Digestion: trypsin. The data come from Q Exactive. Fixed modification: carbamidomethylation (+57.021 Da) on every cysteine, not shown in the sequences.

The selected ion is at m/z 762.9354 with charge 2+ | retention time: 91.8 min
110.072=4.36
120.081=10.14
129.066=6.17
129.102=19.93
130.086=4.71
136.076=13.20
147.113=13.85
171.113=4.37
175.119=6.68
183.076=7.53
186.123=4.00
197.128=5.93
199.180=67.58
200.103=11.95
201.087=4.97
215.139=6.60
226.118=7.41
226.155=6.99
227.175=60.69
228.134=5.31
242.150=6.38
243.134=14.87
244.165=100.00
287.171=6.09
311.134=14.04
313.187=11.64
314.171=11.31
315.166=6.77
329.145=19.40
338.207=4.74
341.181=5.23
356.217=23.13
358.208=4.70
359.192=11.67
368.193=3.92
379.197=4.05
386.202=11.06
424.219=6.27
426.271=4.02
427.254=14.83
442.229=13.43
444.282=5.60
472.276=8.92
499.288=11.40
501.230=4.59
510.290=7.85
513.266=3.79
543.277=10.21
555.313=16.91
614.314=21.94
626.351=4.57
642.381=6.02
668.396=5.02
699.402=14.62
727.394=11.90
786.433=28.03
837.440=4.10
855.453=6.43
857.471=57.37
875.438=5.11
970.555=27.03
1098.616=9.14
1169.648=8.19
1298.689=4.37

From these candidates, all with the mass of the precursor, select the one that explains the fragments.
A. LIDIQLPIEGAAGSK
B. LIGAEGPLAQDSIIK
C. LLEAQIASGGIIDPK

C = LLEAQIASGGIIDPK. Per candidate, the matched b and y ions number 3 for A, 3 for B and 17 for C.

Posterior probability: 99%
Marked peaks:
| m/z | ion |
|---|---|
| 147.113 | y1 |
| 244.165 | y2 |
| 359.192 | y3 |
| 472.276 | y4 |
| 642.381 | y6 |
| 699.402 | y7 |
| 786.433 | y8 |
| 857.471 | y9 |
| 970.555 | y10 |
| 1098.616 | y11 |
| 1169.648 | y12 |
| 1298.689 | y13 |
| 227.175 | b2 |
| 356.217 | b3 |
| 427.254 | b4 |
| 555.313 | b5 |
| 668.396 | b6 |
| 129.102 | y1-H2O |
| 130.086 | y1-NH3 |
| 226.155 | y2-H2O |
| 341.181 | y3-H2O |
| 338.207 | b3-H2O |
| 199.180 | a2 |
| 171.113 | internal-GI |
| 183.076 | internal-EA-H2O |
| 200.103 | internal-AQ |
| 201.087 | internal-EA |
| 215.139 | internal-LE-CO |
| 228.134 | internal-GGI |
| 242.150 | internal-QI |
| 243.134 | internal-LE |
| 311.134 | internal-EAQ-H2O |
| 313.187 | internal-AQI |
| 314.171 | internal-LEA |
| 315.166 | internal-SGGI |
| 329.145 | internal-EAQ |
| 442.229 | internal-LEAQ |